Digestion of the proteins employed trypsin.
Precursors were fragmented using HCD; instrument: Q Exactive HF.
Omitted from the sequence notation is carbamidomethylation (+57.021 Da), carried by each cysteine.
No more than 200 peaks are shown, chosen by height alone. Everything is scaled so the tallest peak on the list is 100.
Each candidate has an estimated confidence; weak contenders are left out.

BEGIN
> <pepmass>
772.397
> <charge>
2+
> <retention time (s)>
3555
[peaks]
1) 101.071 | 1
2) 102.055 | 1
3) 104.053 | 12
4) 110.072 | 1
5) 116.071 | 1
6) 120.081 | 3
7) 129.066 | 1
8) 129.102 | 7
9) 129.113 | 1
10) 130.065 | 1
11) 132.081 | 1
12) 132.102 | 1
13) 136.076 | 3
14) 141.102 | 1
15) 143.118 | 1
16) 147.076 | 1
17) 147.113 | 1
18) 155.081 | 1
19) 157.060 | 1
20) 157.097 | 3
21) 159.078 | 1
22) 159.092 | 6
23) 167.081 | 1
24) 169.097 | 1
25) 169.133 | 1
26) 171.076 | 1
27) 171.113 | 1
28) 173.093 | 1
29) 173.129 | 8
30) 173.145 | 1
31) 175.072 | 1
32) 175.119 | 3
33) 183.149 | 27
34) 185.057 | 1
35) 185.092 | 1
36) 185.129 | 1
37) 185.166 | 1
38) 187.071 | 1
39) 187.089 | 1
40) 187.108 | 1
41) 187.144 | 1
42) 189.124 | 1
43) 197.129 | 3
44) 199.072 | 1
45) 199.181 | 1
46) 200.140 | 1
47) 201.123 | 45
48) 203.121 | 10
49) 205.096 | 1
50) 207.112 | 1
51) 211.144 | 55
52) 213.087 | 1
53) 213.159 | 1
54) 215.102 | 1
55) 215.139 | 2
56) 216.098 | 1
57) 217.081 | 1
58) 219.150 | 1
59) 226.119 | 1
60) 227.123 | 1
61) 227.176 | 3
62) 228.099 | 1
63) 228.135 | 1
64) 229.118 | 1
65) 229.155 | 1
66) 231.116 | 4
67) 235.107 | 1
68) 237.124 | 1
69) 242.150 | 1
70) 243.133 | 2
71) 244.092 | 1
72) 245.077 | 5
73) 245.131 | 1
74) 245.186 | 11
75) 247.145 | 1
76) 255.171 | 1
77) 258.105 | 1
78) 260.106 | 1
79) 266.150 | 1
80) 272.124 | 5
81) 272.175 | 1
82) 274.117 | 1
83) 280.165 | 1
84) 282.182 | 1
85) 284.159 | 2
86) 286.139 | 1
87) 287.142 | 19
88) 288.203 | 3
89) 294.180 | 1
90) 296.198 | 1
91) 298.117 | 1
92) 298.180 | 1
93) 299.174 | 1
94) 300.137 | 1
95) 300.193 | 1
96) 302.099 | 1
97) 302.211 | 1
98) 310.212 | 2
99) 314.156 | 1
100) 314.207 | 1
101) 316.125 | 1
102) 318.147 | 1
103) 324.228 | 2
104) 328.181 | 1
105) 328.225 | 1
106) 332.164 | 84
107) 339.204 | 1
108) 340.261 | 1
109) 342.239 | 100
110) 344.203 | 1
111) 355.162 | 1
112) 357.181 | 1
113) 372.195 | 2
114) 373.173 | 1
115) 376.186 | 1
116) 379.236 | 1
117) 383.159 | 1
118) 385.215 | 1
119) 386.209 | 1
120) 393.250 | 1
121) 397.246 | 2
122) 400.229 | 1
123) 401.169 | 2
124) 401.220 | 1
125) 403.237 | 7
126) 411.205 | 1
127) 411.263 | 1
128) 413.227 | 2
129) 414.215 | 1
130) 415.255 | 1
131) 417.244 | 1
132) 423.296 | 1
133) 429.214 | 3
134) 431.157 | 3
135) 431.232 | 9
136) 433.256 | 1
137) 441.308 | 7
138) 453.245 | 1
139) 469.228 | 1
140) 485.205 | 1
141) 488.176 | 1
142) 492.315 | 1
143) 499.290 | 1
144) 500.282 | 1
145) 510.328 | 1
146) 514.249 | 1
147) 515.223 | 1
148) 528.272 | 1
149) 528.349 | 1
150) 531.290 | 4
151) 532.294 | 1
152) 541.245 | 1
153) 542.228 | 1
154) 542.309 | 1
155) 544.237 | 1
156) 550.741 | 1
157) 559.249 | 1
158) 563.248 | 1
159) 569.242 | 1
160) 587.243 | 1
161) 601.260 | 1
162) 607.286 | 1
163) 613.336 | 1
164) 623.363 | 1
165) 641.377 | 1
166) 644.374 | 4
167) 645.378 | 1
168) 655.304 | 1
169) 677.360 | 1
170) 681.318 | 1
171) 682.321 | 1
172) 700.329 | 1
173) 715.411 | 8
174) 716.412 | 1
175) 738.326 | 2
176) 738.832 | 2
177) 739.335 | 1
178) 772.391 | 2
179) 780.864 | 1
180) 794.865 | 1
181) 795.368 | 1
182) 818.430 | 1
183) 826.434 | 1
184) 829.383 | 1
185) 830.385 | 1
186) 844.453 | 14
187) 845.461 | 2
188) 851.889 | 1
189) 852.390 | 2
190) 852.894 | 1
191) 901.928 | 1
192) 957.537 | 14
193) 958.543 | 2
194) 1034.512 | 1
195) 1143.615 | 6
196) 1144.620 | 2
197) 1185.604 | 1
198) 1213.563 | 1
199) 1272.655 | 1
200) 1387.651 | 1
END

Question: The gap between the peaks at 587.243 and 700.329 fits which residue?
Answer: Between the peaks lies a gap of 113.086, matching leucine or isoleucine (L/I), for which the residue mass is 113.084.

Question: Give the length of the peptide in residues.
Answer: A total of 13 residues.

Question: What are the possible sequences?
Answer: GVDEWLEAINELR
Estimated confidence: probable, 90%

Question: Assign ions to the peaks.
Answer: 102.06: imm. E, 129.10: a2, 129.11: imm. R, 157.10: b2, 159.09: imm. W, 175.12: y1, 272.12: b3, 288.20: y2, 373.17: a4, 383.16: b4-H2O, 401.17: b4, 414.22: y7-NH3 2+, 417.24: y3, 531.29: y4, 532.29: y4 isotope, 559.25: a5, 569.24: b5-H2O, 587.24: b5, 644.37: y5, 645.38: y5 isotope, 700.33: b6, 715.41: y6, 716.41: y6 isotope, 772.39: p 2+, 844.45: y7, 845.46: y7 isotope, 957.54: y8, 958.54: y8 isotope, 1143.62: y9, 1144.62: y9 isotope, 1272.66: y10

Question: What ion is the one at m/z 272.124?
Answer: Ion: b3. m/z: 272.124. Corresponds to the first 3 residues (GVD), charge 1+.

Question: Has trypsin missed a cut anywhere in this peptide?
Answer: No missed sites.